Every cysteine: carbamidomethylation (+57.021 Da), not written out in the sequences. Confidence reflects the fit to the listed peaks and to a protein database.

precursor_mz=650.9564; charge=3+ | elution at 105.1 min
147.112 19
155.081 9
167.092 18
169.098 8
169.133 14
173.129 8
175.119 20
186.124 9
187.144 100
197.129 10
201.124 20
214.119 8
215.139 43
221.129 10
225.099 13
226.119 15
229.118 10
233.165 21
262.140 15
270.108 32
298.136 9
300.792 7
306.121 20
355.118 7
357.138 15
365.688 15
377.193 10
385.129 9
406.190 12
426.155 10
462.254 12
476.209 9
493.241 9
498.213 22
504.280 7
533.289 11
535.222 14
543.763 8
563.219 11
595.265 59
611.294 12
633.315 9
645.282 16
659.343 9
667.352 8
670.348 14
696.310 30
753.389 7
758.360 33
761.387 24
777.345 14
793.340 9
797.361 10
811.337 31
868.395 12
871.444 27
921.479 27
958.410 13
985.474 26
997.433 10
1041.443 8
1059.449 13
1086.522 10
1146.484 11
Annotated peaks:
y1 +R: 175.119
y3 +YC: 498.213
y4 +P: 595.265
y4²⁺: 298.136
y5 +T: 696.310
y6 +D: 811.337
y7 +F: 958.410
y8 +T: 1059.449
y9 +S: 1146.484
b2 +TL: 215.139
y8-H2O: 1041.443
b2-H2O: 197.129
a2: 187.144
prec-NH3³⁺: 645.282
internal PGD: 270.108
internal SPGD: 357.138
Proposed peptide: TLSPGDSFSTFDTPYCR, 99%
Mods: only the fixed ones
Monoisotopic mass: 1949.8465 Da
Error: +0.4 ppm
Matched intensity: 41%
Bonds covered: 9 of 16
Protein's organism: Rattus norvegicus
Observed mass: 1949.847 Da

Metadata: Derived from Rattus norvegicus. The study asks how long-term dietary disulfiram changes the liver proteome in relation to its anti-obesity effects. Male Sprague-Dawley rats were fed standard diet alone or supplemented with a low or high dose of disulfiram for 12 weeks (8 per group). Livers were analysed by label-free proteomics. Conditions of this sample: strain: Sprague-Dawley; material: liver; treatment: disulfiram; dose: 100 mg/kg body weight; medium: standard diet; time: 12 weeks. Peptides were produced with trypsin as the protease. MS instrument: Q Exactive | fragmentation: HCD.